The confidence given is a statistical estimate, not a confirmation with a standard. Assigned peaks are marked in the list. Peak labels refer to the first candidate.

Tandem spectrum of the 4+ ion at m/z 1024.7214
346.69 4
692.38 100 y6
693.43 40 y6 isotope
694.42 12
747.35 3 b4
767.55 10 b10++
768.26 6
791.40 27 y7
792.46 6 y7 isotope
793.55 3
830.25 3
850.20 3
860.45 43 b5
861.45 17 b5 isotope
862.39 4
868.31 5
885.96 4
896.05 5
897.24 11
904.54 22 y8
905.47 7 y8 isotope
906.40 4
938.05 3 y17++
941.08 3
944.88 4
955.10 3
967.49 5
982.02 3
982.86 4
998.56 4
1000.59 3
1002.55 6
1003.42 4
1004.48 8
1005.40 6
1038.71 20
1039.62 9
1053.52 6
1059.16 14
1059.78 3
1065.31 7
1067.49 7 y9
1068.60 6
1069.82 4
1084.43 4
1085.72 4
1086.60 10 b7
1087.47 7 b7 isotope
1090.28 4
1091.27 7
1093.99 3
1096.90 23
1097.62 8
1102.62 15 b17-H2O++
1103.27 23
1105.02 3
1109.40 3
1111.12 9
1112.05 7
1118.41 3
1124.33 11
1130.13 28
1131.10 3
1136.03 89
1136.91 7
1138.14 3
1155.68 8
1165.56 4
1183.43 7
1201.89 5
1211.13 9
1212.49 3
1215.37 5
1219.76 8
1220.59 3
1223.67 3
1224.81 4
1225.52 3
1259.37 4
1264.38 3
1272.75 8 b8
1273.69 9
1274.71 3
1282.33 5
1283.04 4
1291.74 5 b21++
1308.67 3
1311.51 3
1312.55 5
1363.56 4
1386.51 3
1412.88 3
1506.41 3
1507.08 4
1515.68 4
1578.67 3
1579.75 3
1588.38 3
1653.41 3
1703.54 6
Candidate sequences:
#1 [+229.1629]-C[+57.0215]VEELPEWNFDGSSTLQSEGSNSDMYLVPAAMFR (0.90)
Modifications: a TMT 6/10/11-plex tag on the N-terminus and carbamidomethylation on C1; Theoretical neutral mass: 4094.8539 Da; Mass error: +0.6 ppm; Bond coverage: 11 of 33; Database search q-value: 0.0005; Protein: Glutamine synthetase (GLUL, P15104); Taxon: Homo sapiens; Precursor neutral mass: 4094.856 Da

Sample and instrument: The material is from Homo sapiens. The enzyme used for digestion was trypsin. Acquisition details: instrument Orbitrap Fusion Lumos, fragmentation CID. Low-resolution MS/MS; allow 0.5 m/z on fragment masses.